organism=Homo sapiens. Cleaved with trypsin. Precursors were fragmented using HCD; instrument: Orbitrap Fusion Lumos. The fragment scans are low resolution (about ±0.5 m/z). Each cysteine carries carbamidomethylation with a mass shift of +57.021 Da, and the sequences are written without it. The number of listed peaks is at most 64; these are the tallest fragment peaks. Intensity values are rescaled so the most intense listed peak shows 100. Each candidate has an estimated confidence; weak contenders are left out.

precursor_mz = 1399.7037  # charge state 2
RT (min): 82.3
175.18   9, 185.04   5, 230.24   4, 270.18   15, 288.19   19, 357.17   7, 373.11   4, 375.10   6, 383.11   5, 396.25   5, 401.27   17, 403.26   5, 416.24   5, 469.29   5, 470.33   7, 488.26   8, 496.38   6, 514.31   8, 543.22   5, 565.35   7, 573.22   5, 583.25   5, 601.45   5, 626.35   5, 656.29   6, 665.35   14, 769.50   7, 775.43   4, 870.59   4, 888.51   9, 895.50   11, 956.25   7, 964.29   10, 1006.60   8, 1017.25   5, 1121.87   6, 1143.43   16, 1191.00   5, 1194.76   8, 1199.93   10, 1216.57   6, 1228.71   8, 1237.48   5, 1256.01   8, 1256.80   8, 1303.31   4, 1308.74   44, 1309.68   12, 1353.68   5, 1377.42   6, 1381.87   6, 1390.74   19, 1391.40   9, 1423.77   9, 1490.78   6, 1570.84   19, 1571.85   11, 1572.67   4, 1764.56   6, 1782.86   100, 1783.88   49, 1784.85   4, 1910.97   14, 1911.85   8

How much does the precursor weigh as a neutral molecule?
Neutral mass: 2797.393 Da; formula: (m/z − 1.00728) × 2.

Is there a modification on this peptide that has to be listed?
No, none to report.

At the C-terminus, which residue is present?
R, arginine.

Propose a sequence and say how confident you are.
1. TSVILSWTKPDFDGGSVITEYVVER - 90%

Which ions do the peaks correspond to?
{"175.18": "y1", "403.26": "y3", "665.35": "y5", "895.50": "y7", "1194.76": "y10", "1308.74": "y12", "1423.77": "y13", "1570.84": "y14", "1782.86": "y16", "1910.97": "y17", "956.25": "y17^2", "1006.60": "y18^2", "1143.43": "y20^2", "1199.93": "y21^2", "288.19": "b3", "401.27": "b4", "514.31": "b5", "601.45": "b6", "888.51": "b8", "1228.71": "b11", "1490.78": "b13", "270.18": "b3-18", "496.38": "b5-18", "583.25": "b6-18", "769.50": "b7-18", "870.59": "b8-18", "1390.74": "precursor-18^2", "1309.68": "y12 isotope", "1571.85": "y14 isotope", "1783.88": "y16 isotope", "1911.85": "y17 isotope"}

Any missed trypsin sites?
Missed cleavages: none.

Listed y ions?
y1, y3, y5, y7, y10, y12, y13, y14, y16, y17, y18, y20 and y21.